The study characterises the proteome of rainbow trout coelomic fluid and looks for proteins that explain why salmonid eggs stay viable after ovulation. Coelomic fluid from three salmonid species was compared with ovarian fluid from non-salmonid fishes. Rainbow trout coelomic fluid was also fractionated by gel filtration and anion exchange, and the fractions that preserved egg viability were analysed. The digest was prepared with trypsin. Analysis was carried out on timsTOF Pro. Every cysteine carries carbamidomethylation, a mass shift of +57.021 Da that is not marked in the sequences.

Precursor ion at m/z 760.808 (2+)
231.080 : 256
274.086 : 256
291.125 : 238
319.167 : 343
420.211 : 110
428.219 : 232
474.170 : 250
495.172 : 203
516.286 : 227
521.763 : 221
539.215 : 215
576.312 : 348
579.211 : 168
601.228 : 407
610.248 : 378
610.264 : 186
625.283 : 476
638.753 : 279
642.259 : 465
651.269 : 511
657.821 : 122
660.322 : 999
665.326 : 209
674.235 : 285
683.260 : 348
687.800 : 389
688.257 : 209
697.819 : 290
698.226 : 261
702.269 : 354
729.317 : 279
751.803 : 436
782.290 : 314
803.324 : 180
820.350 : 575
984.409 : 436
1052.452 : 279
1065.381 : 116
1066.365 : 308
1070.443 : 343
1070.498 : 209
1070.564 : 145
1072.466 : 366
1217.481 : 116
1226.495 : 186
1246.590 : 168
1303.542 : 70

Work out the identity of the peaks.
y3 = 319.167, y6 = 660.322, y7 = 820.350, y9 = 1070.443, y10 = 1217.481, b9 = 1065.381, y7-NH3 = 803.324, precursor-H2O++ = 751.803

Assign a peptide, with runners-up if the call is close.
GVM(ox)M(ox)SYCGFHSGR - 99%

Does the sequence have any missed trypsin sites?
It has none.

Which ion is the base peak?
The signal at m/z 660.322 is annotated y6: the last 6 residues (GFHSGR), charge 1+.

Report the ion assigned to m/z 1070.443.
mz=1070.443; ion=y9; description=the last 9 residues (SYCGFHSGR), charge 1+

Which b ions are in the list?
b9.